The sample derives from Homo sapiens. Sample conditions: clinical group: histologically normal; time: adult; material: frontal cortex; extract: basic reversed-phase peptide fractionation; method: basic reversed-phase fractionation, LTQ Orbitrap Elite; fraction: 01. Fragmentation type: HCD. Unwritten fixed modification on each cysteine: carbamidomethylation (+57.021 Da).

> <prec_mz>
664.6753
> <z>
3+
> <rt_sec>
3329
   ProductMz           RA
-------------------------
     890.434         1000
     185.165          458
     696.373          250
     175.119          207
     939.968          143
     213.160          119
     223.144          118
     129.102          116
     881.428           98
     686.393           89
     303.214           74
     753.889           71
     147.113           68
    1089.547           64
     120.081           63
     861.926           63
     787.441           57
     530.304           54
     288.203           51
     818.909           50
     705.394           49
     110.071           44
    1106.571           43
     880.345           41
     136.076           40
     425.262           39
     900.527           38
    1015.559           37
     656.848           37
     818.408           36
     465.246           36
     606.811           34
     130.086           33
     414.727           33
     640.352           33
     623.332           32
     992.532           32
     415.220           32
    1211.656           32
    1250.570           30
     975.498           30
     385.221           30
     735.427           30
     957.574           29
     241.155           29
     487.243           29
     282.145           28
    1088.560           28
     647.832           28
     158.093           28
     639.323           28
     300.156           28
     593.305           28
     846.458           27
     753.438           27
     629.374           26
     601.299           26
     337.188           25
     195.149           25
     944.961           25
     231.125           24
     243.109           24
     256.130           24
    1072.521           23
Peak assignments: imm(Y) = 136.076; y1-17 = 158.093; y1 = 175.119; a2 = 185.165; b2-18 = 195.149; b2 = 213.160; internal QN = 243.109; y2 = 288.203; y3-17 = 385.221; y4 = 530.304; y5 = 629.374; y6 = 686.393; y12^2+ = 696.373; y13^2+ = 753.889; y7 = 787.441; y14^2+ = 818.408; y14^2+ isotope = 818.909; y15^2+ = 861.926; y16-18^2+ = 881.428; y16^2+ = 890.434; y8 = 900.527; y17^2+ = 939.968; y9 = 1015.559; y11-17 = 1211.656
Sequence: LVGSEDYGRDLTGVQNLR
Chance of being right: 99%
Calculated mass: 1991.0072 Da
Error: -1.6 ppm
Matched intensity: 66%
From protein: Spectrin alpha chain, non-erythrocytic 1 (SPTAN1, Q13813)
Order not fixed by the main ion series: Y7-R9, Q15-N16